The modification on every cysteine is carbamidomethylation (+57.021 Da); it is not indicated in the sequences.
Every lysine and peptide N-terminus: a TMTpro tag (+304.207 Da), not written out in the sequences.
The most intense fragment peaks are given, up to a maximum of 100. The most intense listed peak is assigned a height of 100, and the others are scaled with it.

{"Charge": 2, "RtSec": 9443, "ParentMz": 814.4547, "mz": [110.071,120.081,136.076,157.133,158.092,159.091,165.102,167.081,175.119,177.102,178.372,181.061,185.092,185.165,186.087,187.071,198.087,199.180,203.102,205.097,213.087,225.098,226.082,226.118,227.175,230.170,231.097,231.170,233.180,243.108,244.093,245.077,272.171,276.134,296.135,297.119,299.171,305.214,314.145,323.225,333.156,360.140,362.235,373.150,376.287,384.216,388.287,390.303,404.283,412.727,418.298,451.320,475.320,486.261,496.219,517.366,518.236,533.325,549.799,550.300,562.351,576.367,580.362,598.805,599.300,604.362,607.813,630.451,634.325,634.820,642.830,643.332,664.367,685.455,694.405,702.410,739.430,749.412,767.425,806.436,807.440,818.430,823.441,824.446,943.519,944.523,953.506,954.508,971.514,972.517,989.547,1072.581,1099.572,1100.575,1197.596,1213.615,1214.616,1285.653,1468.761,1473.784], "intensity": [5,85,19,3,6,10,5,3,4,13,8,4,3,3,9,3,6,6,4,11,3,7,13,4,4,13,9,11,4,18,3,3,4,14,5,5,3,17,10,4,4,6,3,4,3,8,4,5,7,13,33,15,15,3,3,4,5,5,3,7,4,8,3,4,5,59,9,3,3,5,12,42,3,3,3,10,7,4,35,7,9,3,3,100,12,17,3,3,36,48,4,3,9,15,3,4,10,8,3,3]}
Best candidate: LGEYGFQNAILV
Confidence in the match: toss-up, 50%
Alternatives: LGEYGFQNALIV (toss-up, 50%)
The I/L forms fit the peaks equally well.
Precursor neutral mass: 1626.895 Da
Explained peaks for the leading candidate: 824.45 [b5], 120.08 [immonium F], 604.36 [b3], 971.51 [b6], 767.43 [b4], 418.30 [b1], 136.08 [immonium Y], 243.11 [internal QN], 305.21 [tag ion], 475.32 [b2], 276.13 [internal FQ], 177.10 [internal GF-28], 943.52 [a6], 231.17 [y2], 205.10 [internal GF], 314.15 [internal QNA], 186.09 [internal NA], 1099.57 [b7], 576.37 [a3], 806.44 [b5-18], 739.43 [a4], 158.09 [internal NA-28], 199.18 [internal IL-28], 390.30 [a1], 749.41 [b4-18], 333.16 [internal GFQ], 1213.62 [b8], 227.18 [internal IL], 299.17 [internal NAI], 953.51 [b6-18], 496.22 [internal YGFQ], 187.07 [internal GE]

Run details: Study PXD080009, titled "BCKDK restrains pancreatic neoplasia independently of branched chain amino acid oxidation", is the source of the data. Source organism: Mus musculus. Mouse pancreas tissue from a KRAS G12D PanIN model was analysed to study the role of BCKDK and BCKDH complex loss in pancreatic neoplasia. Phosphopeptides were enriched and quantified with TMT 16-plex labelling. Sample conditions: material: pancreas tissue; extract: phosphopeptide enrichment (Fe-NTA). The peptides come from proteins digested with trypsin. Acquisition: HCD on Orbitrap Fusion Lumos.